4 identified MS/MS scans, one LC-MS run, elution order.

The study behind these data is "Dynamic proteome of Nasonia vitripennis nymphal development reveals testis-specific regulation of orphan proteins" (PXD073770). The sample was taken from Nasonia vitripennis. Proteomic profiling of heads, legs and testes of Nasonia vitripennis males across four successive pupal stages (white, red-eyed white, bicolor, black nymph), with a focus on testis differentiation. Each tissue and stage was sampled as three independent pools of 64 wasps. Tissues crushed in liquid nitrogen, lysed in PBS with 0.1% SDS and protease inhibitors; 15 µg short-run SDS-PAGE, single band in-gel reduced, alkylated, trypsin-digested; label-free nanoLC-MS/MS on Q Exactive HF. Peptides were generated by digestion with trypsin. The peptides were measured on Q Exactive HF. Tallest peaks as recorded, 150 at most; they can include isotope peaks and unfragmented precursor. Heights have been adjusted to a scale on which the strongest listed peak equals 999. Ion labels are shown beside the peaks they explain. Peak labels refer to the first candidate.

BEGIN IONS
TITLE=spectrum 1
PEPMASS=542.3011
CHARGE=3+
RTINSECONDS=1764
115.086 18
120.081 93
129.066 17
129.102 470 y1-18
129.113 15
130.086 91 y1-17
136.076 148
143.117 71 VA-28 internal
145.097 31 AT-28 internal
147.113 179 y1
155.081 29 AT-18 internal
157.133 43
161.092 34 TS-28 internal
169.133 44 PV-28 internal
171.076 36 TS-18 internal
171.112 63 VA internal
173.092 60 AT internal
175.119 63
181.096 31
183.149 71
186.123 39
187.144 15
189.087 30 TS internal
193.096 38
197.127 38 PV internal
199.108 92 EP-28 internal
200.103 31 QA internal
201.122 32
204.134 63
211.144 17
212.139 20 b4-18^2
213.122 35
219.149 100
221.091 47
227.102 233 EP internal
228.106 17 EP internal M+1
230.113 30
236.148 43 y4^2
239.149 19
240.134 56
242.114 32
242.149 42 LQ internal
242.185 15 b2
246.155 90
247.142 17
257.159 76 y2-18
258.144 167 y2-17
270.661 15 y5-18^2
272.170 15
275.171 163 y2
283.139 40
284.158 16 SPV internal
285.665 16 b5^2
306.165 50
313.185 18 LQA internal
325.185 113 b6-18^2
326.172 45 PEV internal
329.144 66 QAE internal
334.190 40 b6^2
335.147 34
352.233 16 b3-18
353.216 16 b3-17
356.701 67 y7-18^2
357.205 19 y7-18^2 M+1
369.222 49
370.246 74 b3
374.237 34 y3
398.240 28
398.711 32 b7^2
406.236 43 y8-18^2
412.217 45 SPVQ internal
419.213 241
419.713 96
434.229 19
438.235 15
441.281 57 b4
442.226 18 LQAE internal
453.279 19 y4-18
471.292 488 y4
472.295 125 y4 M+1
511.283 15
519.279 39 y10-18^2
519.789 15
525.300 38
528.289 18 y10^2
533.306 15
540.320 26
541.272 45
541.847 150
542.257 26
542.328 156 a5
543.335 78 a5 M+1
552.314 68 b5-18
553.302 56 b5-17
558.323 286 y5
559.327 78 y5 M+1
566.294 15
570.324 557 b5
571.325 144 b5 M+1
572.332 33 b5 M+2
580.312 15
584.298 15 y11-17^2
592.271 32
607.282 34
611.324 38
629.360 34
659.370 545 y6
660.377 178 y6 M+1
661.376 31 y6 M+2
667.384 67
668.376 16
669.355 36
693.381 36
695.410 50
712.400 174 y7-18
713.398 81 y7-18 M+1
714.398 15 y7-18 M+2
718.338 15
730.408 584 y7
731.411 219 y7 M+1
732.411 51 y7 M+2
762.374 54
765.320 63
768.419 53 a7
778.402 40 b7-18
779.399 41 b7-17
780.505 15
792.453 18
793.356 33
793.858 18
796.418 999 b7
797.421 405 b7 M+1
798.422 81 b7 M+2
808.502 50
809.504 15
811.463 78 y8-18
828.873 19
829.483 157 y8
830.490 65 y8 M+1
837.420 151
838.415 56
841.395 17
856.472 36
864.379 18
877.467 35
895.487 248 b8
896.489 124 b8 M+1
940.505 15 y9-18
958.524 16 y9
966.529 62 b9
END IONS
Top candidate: KLQAEPEVATSPVQK (0.98)
Modified residues: none
Monoisotopic mass: 1623.8832 Da
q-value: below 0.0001
Protein match: Histone chaperone domain-containing protein (100679697, A0A7M7IXE8)

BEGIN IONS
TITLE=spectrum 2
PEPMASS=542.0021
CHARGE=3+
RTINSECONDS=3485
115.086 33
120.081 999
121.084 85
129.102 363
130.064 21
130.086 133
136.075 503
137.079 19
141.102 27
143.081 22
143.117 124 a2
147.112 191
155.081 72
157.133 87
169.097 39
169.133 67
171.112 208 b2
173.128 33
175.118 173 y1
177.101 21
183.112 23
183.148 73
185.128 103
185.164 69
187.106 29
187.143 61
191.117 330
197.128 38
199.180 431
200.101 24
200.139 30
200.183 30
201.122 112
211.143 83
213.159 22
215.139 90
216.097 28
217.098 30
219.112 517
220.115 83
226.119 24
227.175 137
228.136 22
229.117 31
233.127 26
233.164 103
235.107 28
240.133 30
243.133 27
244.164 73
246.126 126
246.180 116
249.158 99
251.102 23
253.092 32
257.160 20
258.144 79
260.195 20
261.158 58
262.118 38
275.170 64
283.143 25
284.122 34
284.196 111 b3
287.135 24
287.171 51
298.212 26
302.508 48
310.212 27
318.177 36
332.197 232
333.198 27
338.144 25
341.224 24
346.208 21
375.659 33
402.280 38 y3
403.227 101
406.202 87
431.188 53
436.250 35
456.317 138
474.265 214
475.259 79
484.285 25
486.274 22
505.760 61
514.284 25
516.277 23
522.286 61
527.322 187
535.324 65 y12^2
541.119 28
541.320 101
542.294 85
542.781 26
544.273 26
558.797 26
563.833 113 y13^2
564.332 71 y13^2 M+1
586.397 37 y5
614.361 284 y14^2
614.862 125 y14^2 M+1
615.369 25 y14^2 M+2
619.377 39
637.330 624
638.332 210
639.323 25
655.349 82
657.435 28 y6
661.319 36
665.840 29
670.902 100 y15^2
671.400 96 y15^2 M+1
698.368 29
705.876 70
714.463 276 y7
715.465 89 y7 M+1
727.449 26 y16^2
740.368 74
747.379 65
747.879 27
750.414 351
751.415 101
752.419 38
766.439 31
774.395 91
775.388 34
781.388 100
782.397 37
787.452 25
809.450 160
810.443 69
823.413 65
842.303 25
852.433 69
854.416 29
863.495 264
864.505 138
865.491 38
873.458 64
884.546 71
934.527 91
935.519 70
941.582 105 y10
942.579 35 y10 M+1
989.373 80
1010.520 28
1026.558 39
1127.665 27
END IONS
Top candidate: VAIITGGAGGIGAAIVKR (0.90)
Modified residues: none
Monoisotopic mass: 1622.9832 Da
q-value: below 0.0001
Protein match: Uncharacterized protein (A0A7M7PW38)
Further peaks fit a co-eluting peptide: FALIYAGAQK [z=2] - y1 147.112, b2 219.112, y2 275.170, b3 332.197, y3 346.208, y4 403.227, y5 474.265, y6 637.330, y7 750.414, y8 863.495, y9 934.527

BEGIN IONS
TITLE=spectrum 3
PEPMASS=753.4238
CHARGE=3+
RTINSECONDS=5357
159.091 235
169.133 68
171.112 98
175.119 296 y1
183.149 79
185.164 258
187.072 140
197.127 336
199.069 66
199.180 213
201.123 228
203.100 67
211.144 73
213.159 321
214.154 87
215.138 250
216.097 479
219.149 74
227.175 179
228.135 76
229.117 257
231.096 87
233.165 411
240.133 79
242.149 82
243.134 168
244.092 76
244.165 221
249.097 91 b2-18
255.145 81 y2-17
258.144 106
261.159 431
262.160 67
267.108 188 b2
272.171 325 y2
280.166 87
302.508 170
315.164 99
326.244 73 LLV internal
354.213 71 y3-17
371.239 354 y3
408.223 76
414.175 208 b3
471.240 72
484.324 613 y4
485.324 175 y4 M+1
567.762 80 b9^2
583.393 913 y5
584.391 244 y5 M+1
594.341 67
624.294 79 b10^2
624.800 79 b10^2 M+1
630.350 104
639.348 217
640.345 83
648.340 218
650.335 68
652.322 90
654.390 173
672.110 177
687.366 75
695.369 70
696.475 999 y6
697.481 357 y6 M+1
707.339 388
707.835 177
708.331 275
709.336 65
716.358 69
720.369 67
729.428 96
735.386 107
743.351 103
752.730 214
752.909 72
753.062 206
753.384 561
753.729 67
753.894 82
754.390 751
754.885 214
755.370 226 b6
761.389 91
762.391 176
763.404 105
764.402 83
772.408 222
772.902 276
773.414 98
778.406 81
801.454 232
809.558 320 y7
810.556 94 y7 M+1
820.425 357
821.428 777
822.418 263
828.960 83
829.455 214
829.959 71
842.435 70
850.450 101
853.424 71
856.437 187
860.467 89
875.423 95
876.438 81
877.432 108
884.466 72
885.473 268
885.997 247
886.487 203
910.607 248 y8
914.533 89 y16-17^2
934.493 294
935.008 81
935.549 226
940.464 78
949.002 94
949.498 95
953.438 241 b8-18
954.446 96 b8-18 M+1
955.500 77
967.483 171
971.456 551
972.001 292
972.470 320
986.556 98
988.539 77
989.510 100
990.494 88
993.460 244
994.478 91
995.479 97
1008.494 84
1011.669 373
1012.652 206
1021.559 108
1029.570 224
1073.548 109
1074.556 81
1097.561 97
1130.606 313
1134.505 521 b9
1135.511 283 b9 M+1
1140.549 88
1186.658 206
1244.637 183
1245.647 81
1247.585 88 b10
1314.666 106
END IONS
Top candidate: EHFILDSEYLTTLLVIVPR (0.90)
Modified residues: none
Monoisotopic mass: 2257.2358 Da
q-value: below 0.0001

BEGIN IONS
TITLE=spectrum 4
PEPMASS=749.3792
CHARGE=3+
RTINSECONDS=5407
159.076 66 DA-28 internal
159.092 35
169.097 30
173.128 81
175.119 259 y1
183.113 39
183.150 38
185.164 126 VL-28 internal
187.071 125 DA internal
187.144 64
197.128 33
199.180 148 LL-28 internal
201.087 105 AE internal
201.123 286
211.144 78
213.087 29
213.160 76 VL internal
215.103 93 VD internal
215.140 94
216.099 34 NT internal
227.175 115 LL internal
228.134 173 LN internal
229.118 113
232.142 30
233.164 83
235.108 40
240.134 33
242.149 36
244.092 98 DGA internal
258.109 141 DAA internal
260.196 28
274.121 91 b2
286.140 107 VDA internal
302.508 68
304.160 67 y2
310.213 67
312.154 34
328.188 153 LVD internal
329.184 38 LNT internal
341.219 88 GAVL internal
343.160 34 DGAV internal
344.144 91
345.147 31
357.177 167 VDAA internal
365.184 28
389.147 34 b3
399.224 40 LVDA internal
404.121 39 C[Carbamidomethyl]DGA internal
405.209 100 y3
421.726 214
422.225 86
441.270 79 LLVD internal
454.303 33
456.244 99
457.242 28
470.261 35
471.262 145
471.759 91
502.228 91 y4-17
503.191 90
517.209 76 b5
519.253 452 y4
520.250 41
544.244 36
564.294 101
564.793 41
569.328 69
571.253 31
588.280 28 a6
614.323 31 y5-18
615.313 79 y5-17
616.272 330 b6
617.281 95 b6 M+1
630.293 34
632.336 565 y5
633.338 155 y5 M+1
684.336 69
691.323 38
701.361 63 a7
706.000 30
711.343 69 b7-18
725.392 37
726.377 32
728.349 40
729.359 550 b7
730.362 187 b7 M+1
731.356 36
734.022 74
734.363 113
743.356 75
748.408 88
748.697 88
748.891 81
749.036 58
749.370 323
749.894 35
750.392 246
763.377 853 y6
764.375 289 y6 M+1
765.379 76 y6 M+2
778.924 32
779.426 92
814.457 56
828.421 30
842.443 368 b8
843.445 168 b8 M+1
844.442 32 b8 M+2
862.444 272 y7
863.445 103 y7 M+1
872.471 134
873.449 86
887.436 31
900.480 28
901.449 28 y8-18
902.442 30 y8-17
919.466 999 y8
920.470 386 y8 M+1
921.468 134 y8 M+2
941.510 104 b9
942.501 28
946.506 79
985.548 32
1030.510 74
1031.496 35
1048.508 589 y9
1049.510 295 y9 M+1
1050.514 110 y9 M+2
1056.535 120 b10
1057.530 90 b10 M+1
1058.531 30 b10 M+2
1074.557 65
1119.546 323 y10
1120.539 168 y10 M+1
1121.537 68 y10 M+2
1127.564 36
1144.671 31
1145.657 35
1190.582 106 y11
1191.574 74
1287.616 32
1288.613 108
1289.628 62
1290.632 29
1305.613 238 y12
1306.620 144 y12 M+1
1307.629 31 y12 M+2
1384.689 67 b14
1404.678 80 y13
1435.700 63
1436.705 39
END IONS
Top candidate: LC[Carbamidomethyl]DGAVLLVDAAEGVMLNTER (0.99)
Modified residues: carbamidomethylation on C2
Monoisotopic mass: 2245.1083 Da
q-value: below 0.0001
Protein match: Tr-type G domain-containing protein (A0A7M7Q893)